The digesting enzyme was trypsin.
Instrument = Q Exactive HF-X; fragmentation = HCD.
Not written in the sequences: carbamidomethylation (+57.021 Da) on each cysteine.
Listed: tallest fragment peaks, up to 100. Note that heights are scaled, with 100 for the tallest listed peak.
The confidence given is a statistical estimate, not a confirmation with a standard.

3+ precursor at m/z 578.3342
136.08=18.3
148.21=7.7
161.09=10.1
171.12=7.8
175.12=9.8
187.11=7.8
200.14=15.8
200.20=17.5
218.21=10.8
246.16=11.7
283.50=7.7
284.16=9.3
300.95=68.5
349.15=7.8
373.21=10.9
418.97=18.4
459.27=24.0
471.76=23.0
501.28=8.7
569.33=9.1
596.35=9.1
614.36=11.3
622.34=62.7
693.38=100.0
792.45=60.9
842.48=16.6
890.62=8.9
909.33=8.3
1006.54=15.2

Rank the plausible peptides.
TSLAAGLLDVVAYNVAR 99%

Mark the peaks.
693.38 -> y6, 622.34 -> y5, 792.45 -> y7, 459.27 -> y4, 136.08 -> imm Y, 842.48 -> b9, 1006.54 -> y9, 246.16 -> y2, 614.36 -> b7, 373.21 -> b4, 161.09 -> a2, 175.12 -> y1, 284.16 -> b3-H2O, 596.35 -> b7-H2O, 501.28 -> b6, 171.12 -> GL internal

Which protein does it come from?
Phenylalanine--tRNA ligase beta subunit (pheT, A0A1D2L887, Brochothrix thermosphacta), residues 556 to 572.

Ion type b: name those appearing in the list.
b4, b6, b7 and b9.

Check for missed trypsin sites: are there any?
Zero missed sites.

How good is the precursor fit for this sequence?
The expected m/z is 578.3246, making the error +16.6 ppm.